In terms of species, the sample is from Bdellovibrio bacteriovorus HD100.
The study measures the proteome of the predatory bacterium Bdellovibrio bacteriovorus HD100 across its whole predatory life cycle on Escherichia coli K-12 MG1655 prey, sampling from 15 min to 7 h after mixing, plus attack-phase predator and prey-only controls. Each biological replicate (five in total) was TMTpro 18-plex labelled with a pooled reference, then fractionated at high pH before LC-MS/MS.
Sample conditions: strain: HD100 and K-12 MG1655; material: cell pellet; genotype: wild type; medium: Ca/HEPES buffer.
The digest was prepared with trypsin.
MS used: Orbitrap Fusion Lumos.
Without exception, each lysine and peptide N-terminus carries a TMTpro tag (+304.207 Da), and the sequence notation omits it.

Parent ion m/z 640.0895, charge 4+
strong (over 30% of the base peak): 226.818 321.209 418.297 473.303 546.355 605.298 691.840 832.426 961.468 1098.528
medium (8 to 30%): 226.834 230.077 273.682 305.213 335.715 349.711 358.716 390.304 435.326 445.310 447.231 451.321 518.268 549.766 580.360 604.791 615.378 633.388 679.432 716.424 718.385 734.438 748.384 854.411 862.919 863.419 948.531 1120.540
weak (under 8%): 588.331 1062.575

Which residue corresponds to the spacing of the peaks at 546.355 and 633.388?
They sit 87.033 apart, and that matches serine (S) (residue mass 87.032).

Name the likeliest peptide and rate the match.
LQSTVDNLGVQHENISAANSR
Certainty: 99%

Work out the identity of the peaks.
230.077: int DN; 305.213: cleaved tag; 390.304: a1; 418.297: b1; 447.231: y4; 518.268: y5; 546.355: b2; 549.766: y10²⁺; 604.791: y11-H2O²⁺; 605.298: y6; 615.378: b3-H2O; 633.388: b3; 691.840: y13²⁺; 716.424: b4-H2O; 718.385: y7; 734.438: b4; 748.384: y14²⁺; 832.426: y8; 854.411: y16-NH3²⁺; 862.919: y16²⁺; 863.419: y16²⁺ iso1; 948.531: b6; 961.468: y9; 1062.575: b7; 1098.528: y10

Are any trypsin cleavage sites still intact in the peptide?
Zero.

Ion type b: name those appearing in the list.
b1, b2, b3, b4, b6 and b7.

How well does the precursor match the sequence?
The deviation from the calculated m/z of 640.0877 is +2.8 ppm.

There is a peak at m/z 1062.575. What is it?
m/z 1062.575 represents b7, namely the first 7 residues (LQSTVDN), charge 1+.